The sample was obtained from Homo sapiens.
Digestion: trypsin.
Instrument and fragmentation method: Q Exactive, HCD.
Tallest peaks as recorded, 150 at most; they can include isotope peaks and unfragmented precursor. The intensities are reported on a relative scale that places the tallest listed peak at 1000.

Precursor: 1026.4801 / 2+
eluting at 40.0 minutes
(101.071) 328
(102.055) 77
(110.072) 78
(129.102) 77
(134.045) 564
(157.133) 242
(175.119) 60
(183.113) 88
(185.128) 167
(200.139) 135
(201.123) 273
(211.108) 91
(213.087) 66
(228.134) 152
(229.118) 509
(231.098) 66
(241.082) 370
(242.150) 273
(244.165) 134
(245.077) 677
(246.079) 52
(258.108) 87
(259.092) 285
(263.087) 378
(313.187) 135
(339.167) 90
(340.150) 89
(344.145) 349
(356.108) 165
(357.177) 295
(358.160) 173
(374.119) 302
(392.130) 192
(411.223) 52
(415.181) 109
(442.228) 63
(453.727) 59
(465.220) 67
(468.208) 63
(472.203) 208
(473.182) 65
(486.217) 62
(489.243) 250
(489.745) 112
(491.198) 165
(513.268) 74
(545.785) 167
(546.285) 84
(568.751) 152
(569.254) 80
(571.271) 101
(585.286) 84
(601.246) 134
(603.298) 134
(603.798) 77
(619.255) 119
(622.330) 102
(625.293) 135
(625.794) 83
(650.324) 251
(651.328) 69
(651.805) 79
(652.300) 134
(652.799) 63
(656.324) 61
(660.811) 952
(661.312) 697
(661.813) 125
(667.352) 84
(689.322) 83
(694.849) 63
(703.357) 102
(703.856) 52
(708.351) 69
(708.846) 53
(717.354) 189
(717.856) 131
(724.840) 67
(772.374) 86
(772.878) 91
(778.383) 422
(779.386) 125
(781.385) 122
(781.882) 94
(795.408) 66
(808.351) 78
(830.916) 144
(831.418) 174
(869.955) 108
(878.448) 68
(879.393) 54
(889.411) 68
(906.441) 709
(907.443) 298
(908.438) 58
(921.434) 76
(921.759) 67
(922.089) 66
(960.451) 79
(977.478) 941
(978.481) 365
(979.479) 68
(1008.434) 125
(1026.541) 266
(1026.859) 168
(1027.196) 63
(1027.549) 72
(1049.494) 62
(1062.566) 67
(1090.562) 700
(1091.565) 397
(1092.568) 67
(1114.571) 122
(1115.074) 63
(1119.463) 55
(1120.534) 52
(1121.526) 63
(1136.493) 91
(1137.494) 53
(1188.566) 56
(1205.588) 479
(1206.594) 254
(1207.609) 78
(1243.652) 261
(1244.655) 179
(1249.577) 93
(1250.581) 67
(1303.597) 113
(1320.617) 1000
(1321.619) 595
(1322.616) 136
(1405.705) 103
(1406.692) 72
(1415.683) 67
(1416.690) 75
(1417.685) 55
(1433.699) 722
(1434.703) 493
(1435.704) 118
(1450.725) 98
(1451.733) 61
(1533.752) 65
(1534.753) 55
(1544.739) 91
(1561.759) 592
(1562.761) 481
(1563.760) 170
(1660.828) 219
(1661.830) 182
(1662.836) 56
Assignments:
m/z 1320.617: b12
m/z 660.811: b12++
m/z 977.478: b9
m/z 1433.699: b13
m/z 906.441: b8
m/z 1090.562: b10
m/z 661.312: b12++ M+1
m/z 245.077: y2-H2O
m/z 1321.619: b12 M+1
m/z 1561.759: b14
m/z 134.045: y1
m/z 229.118: int(LD)
m/z 1434.703: b13 M+1
m/z 1562.761: b14 M+1
m/z 1205.588: b11
m/z 778.383: b7
m/z 1091.565: b10 M+1
m/z 263.087: y2
m/z 241.082: int(EE-H2O)
m/z 978.481: b9 M+1
m/z 344.145: int(LDD)
m/z 101.071: imm(Q)
m/z 374.119: y3-H2O
m/z 907.443: b8 M+1
m/z 357.177: int(DLQ)
m/z 259.092: int(EE)
m/z 201.123: int(LD-CO)
m/z 242.150: int(LQ)
m/z 1206.594: b11 M+1
m/z 650.324: b6
m/z 489.243: b9++
m/z 157.133: a2
m/z 1660.828: b15
m/z 472.203: int(DDLQ)
m/z 392.130: y3
m/z 717.354: b13++
m/z 1661.830: b15 M+1
m/z 831.418: b15++ M+1
m/z 358.160: int(VEE)
m/z 1563.760: b14 M+2
m/z 545.785: b10++
m/z 185.128: b2
m/z 491.198: y4
m/z 228.134: int(QV)
m/z 830.916: b15++
m/z 1322.616: b12 M+2
m/z 313.187: b3
m/z 200.139: int(QV-CO)
m/z 652.300: b12-NH3++
m/z 601.246: y5-H2O
m/z 603.298: b11++
m/z 717.856: b13++ M+1
m/z 661.813: b12++ M+2
m/z 779.386: b7 M+1
m/z 781.385: b14++
m/z 619.255: y5
m/z 1435.704: b13 M+2
m/z 1303.597: b12-NH3
m/z 489.745: b9++ M+1
m/z 415.181: int(ALDD)
m/z 1405.705: a13
m/z 622.330: a6
m/z 781.882: b14++ M+1
m/z 772.878: b14-H2O++ M+1
m/z 1544.739: b14-NH3
m/z 340.150: int(VEE-H2O)
m/z 258.108: int(QE)
m/z 772.374: b14-H2O++
m/z 546.285: b10++ M+1
m/z 960.451: b9-NH3
m/z 651.805: b12-H2O++
m/z 110.072: imm(H)
m/z 102.055: imm(E)
m/z 603.798: b11++ M+1
m/z 1416.690: b13-H2O M+1
m/z 513.268: b5
m/z 651.328: b6 M+1
m/z 708.351: b13-H2O++
m/z 878.448: a8
m/z 979.479: b9 M+2
m/z 889.411: b8-NH3
m/z 1062.566: a10
m/z 1415.683: b13-H2O
m/z 1092.568: b10 M+2
m/z 465.220: int(AHQQ)
m/z 231.098: int(EE-CO)
m/z 473.182: y4-H2O
m/z 652.799: b12-NH3++ M+1
m/z 442.228: b4
m/z 486.217: int(QVEE)
m/z 1662.836: b15 M+2
m/z 1188.566: b11-NH3
m/z 1417.685: b13-H2O M+2
m/z 246.079: y2-H2O M+1
Proposed sequence: ALQEAHQQALDDLQVEED
Match confidence: 0.99
Calculated mass: 2050.9443 Da | Intensity explained: 82% | Protein's organism: Homo sapiens | Termini: one end was not made by the enzyme